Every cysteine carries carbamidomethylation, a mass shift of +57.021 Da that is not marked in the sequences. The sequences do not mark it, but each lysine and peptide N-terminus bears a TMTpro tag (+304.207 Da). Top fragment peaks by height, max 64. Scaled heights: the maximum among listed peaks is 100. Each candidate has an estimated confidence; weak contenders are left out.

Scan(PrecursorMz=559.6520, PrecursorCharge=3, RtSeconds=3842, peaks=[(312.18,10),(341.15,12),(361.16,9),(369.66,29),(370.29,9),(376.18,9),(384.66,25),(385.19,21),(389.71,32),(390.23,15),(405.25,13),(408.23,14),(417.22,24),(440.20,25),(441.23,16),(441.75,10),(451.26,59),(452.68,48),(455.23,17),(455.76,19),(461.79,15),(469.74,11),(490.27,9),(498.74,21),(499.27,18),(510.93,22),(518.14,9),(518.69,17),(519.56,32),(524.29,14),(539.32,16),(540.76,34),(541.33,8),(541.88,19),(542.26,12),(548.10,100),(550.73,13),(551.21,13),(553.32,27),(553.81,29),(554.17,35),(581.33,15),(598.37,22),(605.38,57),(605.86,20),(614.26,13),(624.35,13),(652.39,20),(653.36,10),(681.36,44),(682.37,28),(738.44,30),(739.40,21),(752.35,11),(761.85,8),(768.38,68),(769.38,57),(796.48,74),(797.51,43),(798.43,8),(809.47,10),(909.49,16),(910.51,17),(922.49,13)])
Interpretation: YIASGISGAIQHR [0.99]
Mods: only the fixed ones
Calculated mass: 1675.9330 Da
Matched intensity: 34%
Order not fixed by the main ion series: H12-R13
Fragment annotation:
b5	796.48
y7	768.38
y12^2+	605.38
y6	681.36
b5 iso1	797.51
y4	553.32
y7^2+	384.66
y3	440.20
b7^2+	498.74
b3	652.39
b6^2+	455.23
b6	909.49
b2	581.33
y5	624.35
y6^2+	341.15
y9^2+	469.74
b3 iso1	653.36
y2	312.18

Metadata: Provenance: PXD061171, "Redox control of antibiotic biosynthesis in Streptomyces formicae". In terms of species, the sample is from Streptomyces formicae. Experimental condition: material: whole-cell biomass; medium: SFM agar; time: 5 days growth. Proteolysis was carried out with trypsin. Fragmentation was carried out by CID, with Orbitrap Eclipse as the instrument. The fragment scans are low resolution (about ±0.5 m/z).